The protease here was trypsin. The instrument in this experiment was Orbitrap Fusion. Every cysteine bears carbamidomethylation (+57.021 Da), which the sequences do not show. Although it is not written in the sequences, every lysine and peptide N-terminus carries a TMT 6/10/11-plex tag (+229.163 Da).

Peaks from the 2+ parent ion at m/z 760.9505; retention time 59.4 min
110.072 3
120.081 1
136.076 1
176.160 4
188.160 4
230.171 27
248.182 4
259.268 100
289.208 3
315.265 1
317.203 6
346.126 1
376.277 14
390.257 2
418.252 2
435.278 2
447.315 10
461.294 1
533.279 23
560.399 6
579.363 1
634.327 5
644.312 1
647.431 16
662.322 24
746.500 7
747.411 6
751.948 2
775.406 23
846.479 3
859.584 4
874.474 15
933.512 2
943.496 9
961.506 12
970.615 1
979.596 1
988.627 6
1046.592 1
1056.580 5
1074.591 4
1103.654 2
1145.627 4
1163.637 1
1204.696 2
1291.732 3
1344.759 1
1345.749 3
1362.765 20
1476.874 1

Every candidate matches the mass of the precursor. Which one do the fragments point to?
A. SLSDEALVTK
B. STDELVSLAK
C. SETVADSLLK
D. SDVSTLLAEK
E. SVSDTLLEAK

B
Ion types: b and y; matched: 4 for A, 18 for B, 4 for C, 4 for D and 6 for E.

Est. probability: 0.99
Fragment annotation:
m/z 230.171: whole tag
m/z 662.322: b4
m/z 775.406: b5
m/z 533.279: b3
m/z 647.431: y4
m/z 874.474: b6
m/z 376.277: y1
m/z 961.506: b7
m/z 447.315: y2
m/z 943.496: b7-H2O
m/z 746.500: y5
m/z 747.411: a5
m/z 988.627: y7
m/z 560.399: y3
m/z 317.203: b1
m/z 1056.580: b8-H2O
m/z 634.327: a4
m/z 1074.591: b8
m/z 859.584: y6
m/z 1145.627: b9
m/z 846.479: a6
m/z 289.208: a1
m/z 418.252: b2
m/z 751.948: parent-H2O 2+
m/z 933.512: a7
m/z 390.257: a2
m/z 1103.654: y8
m/z 1204.696: y9
m/z 970.615: y7-H2O
m/z 346.126: internal-TDE
m/z 1046.592: a8
m/z 644.312: b4-H2O